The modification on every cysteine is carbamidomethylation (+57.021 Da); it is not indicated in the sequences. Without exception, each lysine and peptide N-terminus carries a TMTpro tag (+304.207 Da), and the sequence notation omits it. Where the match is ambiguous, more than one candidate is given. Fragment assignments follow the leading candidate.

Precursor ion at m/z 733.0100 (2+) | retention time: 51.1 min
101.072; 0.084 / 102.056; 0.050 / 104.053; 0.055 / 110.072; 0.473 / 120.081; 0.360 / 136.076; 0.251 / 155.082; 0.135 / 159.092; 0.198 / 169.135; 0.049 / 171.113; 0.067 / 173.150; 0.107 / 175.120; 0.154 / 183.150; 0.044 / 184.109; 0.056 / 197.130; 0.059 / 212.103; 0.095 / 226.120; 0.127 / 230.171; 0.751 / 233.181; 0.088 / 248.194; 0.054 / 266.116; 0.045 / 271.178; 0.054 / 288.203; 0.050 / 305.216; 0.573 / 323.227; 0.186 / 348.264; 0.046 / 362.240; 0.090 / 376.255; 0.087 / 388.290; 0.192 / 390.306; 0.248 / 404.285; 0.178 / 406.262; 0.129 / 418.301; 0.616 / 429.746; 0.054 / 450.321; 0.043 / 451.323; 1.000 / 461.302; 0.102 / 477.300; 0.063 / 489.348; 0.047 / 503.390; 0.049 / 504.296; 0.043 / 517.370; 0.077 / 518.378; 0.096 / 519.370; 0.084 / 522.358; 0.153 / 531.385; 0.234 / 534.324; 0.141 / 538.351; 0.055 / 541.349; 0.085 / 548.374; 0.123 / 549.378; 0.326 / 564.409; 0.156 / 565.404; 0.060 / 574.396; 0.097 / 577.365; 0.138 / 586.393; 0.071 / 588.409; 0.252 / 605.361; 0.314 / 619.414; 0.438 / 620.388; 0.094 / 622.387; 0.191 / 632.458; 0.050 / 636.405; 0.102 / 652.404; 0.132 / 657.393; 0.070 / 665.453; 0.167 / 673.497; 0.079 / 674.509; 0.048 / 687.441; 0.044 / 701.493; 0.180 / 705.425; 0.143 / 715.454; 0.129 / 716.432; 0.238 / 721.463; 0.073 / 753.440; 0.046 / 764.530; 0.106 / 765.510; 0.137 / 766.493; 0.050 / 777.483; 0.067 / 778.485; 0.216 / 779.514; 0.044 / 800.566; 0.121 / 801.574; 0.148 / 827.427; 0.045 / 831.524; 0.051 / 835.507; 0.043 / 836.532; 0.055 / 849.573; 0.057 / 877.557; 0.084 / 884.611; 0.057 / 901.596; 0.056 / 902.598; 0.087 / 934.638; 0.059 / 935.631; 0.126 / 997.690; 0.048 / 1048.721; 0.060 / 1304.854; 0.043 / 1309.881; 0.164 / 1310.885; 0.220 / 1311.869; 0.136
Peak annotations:
y1	451.323
y2	564.409
y3	665.453
y4	764.530
y6	934.638
b1	418.301
b2	531.385
b3	588.409
b4	701.493
b5	800.566
a1	390.306
a2	503.390
a4	673.497
whole tag	305.216
Leading candidate: LIGIVTLK 99%
Formula: C57[13C]14H127N11[15N]4O16
Precursor mass error: +8.1 ppm
Bond coverage: 7 of 7
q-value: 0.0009
Source protein: Chloride channel protein 2 (Clcn2, Q9R0A1)
Location: 836-843
Organism: Mus musculus
Order not fixed by the main ion series: none

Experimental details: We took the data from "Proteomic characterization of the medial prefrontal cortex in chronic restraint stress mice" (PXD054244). The material is from Mus musculus. Conditions of this sample: material: medial prefrontal cortex. Protease used: trypsin. Mass spectrometer used: Orbitrap Fusion Lumos.